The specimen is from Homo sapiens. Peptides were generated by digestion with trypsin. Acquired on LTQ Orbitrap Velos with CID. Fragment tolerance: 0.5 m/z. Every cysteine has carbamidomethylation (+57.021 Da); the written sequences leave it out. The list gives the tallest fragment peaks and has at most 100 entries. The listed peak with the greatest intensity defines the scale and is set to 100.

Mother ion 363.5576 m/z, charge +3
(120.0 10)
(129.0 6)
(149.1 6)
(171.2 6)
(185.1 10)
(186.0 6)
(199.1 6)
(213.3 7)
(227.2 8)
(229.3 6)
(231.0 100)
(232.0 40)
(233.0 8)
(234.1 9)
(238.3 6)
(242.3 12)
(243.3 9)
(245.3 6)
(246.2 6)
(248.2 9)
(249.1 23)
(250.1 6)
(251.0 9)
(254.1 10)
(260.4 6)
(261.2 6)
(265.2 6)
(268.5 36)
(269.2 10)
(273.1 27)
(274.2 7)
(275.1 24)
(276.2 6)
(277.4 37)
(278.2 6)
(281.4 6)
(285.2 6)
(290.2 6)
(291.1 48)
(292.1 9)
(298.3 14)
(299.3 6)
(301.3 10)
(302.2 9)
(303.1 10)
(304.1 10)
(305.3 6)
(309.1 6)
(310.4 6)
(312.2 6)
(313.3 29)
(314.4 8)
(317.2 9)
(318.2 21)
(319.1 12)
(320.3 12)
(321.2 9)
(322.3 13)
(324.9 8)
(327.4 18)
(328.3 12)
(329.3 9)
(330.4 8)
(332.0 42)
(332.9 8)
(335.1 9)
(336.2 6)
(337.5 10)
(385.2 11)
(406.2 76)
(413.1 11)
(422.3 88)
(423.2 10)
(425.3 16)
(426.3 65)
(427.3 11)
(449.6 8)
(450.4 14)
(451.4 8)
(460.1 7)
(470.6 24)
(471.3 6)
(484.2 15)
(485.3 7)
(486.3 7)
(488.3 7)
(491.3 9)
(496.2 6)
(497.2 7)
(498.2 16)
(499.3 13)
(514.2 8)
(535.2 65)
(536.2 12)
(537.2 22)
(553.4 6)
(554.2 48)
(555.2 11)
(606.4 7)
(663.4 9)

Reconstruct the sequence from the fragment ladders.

The neutral mass is 1087.651 Da for the 3+ precursor at m/z 363.5576.

y-ion ladder, read starting at the C-terminus, from H2O plus a proton (19.018):
y? 185.1: +166.1 = a gap, left open
y? 313.3: +128.2 = K/Q
y? 426.3: +113.0 = L/I
y? 554.2: +127.9 = K/Q
MH+ minus the last y ion: 534.5 = a gap, left open

b ladder as read from the N-terminus, with a proton (1.007) as the base:
b? 309.1: +308.1 = a gap, left open
b? 422.3: +113.2 = L/I
b? 535.2: +112.9 = L/I
b? 663.4: +128.2 = K/Q
Remainder from the last b ion to MH+ minus water: 407.2 = a gap, left open

From these steps alone: <308.1>LL(K/Q)L(K/Q)<166.1>. L = Leu or Ile.

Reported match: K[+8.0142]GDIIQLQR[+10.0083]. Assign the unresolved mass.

308.1: K[+8.0142]GD, 308.158 by calculation
166.1: R[+10.0083], 166.109 by calculation
The whole peptide comes to 1087.647 Da, against 1087.651 measured.

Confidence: 95%
Fragment matches: y1 at 185.1; y2 at 313.3; y3 at 426.3; y4 at 554.2; y4^2+ at 277.4; b3 at 309.1; b4 at 422.3; b5 at 535.2; b5^2+ at 268.5; b6 at 663.4; b6^2+ at 332.0; b3-18 at 291.1; b4 M+1 at 423.2; y3 M+1 at 427.3; b5 M+1 at 536.2; y4 M+1 at 555.2